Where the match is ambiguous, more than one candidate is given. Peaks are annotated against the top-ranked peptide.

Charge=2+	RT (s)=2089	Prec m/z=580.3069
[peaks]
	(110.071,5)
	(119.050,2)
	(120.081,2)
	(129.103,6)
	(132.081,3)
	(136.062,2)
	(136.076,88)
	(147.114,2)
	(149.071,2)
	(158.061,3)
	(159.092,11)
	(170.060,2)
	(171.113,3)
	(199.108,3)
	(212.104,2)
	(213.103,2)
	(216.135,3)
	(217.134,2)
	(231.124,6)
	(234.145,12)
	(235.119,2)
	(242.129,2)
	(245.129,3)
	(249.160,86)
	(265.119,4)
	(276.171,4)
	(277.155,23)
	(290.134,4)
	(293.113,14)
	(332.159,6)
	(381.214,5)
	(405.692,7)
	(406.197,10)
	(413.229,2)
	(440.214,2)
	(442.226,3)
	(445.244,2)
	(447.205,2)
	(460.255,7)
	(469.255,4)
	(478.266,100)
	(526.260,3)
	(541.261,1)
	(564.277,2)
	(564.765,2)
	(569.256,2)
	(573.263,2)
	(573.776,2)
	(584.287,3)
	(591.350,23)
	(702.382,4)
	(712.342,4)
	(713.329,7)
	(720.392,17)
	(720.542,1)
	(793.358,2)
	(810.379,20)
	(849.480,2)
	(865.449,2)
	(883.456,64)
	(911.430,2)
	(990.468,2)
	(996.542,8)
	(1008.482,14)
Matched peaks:
Imm-F: 120.081
y1-H2O: 129.103
Imm-Y: 136.076
y1: 147.114
y2-H2O: 216.135
int PF-CO: 217.134
y4-NH3++: 231.124
y2: 234.145
int PF: 245.129
a2: 249.160
int YE-CO: 265.119
b2: 277.155
int YE: 293.113
int PFS: 332.159
y3: 381.214
int LYE: 406.197
b3: 440.214
y7++: 442.226
int IPFS: 445.244
y4-H2O: 460.255
y4: 478.266
b4: 569.256
y5: 591.350
y6-H2O: 702.382
y6: 720.392
y7-H2O: 865.449
y7: 883.456
y8: 996.542
Leading candidate: YLYEIPFSK
Certainty: very strong, 99%
Next best: nothing close
PTMs: none
Elemental formula: C58H82N10O15
Calculated mass: 1158.5961 Da
Error: +2.7 ppm
Bond coverage: 8 of 8
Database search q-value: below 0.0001
From protein: Zinc-dependent metalloprotease (Celly_1656, F0RAS4)
Position in protein: 73-81
Taxon: Cellulophaga lytica
Likely co-fragmented peptide: WMFKHPTPEDFFR (3+), giving y3 469.255, y4 584.287, y5 713.329, y6 810.379, y7 911.430, y8 1008.482

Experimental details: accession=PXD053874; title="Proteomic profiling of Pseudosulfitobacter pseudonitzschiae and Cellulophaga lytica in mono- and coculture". Organisms in this study: Cellulophaga lytica and Pseudosulfitobacter pseudonitzschiae. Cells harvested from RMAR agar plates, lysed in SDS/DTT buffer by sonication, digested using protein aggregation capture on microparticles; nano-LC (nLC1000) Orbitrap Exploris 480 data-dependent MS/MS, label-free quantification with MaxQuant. Sample conditions: material: cells from agar colonies; medium: RMAR agar (1.2% agar). enzyme=trypsin. The spectra come from Orbitrap Exploris 480, and fragmentation was by HCD.